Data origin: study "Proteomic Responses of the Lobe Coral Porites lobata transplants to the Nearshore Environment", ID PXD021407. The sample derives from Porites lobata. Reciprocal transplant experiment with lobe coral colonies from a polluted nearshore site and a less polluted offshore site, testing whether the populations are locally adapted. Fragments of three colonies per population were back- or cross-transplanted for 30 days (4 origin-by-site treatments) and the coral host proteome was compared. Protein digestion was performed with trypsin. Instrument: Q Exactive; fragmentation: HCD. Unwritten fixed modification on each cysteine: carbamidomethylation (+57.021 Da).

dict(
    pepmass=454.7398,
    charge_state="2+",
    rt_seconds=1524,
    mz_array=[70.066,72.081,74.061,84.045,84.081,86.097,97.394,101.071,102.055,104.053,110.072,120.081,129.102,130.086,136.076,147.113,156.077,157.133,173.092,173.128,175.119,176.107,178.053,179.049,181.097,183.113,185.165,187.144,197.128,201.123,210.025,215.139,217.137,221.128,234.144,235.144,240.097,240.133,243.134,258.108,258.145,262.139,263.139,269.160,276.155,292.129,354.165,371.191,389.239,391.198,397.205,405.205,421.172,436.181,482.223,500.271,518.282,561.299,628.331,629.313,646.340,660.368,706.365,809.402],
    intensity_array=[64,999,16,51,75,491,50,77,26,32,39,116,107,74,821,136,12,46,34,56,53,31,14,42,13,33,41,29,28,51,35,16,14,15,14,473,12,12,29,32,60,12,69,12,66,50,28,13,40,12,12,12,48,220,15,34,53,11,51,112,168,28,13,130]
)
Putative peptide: VYGAELEK
Posterior probability: 0.99
Chemical formula: C41H65N9O14
Error: -0.1 ppm
Intensity explained: 76%
Bond coverage: 6 of 7
Source protein: C2 domain-containing protein (PLOB_00025466, A0ABN8NP15)
Location: 1502-1509
Protein's organism: Porites lobata
Assigned peaks: 72.081: imm. V, 84.045: imm. E-H2O, 84.081: imm. K-NH3, 86.097: imm. L/I, 102.055: imm. E, 129.102: y1-H2O, 130.086: y1-NH3, 136.076: imm. Y, 147.113: y1, 215.139: internal EL-CO, 235.144: a2, 240.097: internal GAE-H2O, 243.134: internal EL, 258.108: internal GAE, 258.145: y2-H2O, 263.139: b2, 276.155: y2, 292.129: internal YGA, 371.191: internal GAEL, 389.239: y3, 391.198: b4, 405.205: y7²⁺, 421.172: internal YGAE, 500.271: y4-H2O, 518.282: y4, 628.331: y6-H2O, 629.313: y6-NH3, 646.340: y6, 809.402: y7